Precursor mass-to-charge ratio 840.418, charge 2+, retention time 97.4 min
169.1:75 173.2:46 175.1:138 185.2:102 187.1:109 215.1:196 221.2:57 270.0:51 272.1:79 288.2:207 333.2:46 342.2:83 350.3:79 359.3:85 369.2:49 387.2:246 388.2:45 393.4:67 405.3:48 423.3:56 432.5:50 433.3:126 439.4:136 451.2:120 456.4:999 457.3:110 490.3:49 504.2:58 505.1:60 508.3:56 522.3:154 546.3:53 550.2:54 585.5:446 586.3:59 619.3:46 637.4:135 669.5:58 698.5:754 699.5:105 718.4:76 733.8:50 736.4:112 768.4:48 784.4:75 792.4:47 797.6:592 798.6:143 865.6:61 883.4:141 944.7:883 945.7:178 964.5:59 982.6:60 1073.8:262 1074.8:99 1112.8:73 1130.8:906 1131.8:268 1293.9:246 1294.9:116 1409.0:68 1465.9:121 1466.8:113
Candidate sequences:
- VDGDYGEFVLEPLAR [0.99]
Mods: none
Calculated monoisotopic mass: 1678.8203 Da
Cleavages seen: 11 of 14
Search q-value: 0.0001
From protein: DNA-directed RNA polymerase subunit alpha (rpoA, Q9RSJ6)
Protein positions: 12-26
Precursor neutral mass: 1678.821 Da
Annotated peaks:
mz,ion
175.1,y1+
187.1,a2+
215.1,b2+
272.1,b3+
342.2,y3-NH3+
359.3,a4+ or y3+
369.2,b4-H2O+
387.2,b4+
388.2,b4+ iso1
439.4,y4-NH3+
456.4,y4+
457.3,y4+ iso1
522.3,a5+
550.2,b5+
585.5,y5+
586.3,y5+ iso1
698.5,y6+
699.5,y6+ iso1
718.4,b7-H2O+
736.4,b7+
797.6,y7+
798.6,y7+ iso1
865.6,b8-H2O+
883.4,b8+
944.7,y8+
945.7,y8+ iso1
964.5,b9-H2O+
982.6,b9+
1073.8,y9+
1074.8,y9+ iso1
1112.8,y10-H2O+
1130.8,y10+
1131.8,y10+ iso1
1293.9,y11+
1294.9,y11+ iso1
1465.9,y13+
1466.8,y13+ iso1

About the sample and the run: The digestion used trypsin. Peptides were fragmented with HCD. Fragment m/z values are accurate only to about 0.5.